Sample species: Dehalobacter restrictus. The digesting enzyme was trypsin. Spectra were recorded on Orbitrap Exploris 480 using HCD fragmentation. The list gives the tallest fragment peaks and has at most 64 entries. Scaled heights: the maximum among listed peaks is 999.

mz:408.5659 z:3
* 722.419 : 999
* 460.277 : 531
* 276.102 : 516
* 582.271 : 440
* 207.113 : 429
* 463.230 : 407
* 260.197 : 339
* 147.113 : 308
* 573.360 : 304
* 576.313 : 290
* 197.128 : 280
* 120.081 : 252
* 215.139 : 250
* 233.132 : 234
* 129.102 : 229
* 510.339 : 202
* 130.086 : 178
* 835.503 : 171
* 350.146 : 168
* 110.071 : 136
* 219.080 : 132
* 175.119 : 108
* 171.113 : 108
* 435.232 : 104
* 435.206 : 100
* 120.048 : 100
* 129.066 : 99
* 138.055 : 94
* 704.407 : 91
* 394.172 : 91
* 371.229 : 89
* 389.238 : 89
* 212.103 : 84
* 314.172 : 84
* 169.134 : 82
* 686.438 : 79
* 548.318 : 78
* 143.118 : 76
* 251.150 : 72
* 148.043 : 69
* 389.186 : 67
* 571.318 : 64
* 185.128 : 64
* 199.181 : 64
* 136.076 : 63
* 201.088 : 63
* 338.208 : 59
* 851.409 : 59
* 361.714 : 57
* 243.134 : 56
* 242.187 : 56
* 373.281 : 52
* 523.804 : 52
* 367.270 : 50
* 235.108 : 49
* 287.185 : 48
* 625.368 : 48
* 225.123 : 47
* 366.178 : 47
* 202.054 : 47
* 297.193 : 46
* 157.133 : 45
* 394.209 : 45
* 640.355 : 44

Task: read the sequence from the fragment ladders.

Charge 3+ and m/z 408.5659 put the neutral mass of the precursor at 1222.676 Da.

y ions in order from the C-terminus, measured from water plus a proton (19.018):
y1 147.113: +128.095 = K
y2 260.197: +113.084 = L/I
y3 373.281: +113.084 = L/I
y4 510.339: +137.058 = H
y5 625.368: +115.029 = D
y6 722.419: +97.051 = P
y7 835.503: +113.084 = L/I
Step from the last y ion to MH+: 388.18 = unidentified residues

Beginning at a proton (1.007), read the b ions from the N-terminus:
b2 171.113: +170.106 = perhaps A + V, or G + L/I (order unknown)
b4 389.186: +218.073 = perhaps A + M(+15.99), or M + S (order unknown)
b? 851.409: +462.223 = unidentified residues
From the last b ion to the whole peptide (MH+ - H2O): 354.26 = unidentified residues

Partial sequence: <170.106><218.073>LPDHLLK. L stands for leucine or isoleucine, which have the same mass.

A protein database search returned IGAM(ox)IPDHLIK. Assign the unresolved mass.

170.106 Da is IG, whose residues add up to 170.106.
218.073 Da is AM(ox), whose residues add up to 218.073.
Peptide mass: 1222.674 Da (calculated).

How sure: 99%
Fragment matches:
m/z 722.419: y6
m/z 276.102: internal GAM(ox)
m/z 463.230: internal IPDH
m/z 260.197: y2
m/z 147.113: y1
m/z 576.313: internal PDHLI
m/z 129.102: y1-H2O
m/z 510.339: y4
m/z 130.086: y1-NH3
m/z 835.503: y7
m/z 350.146: internal PDH
m/z 110.071: H immonium
m/z 171.113: b2
m/z 704.407: y6-H2O
m/z 143.118: a2
m/z 389.186: b4
m/z 851.409: b8
m/z 361.714: y6++
m/z 242.187: y2-H2O
m/z 373.281: y3
m/z 625.368: y5
m/z 366.178: internal DHL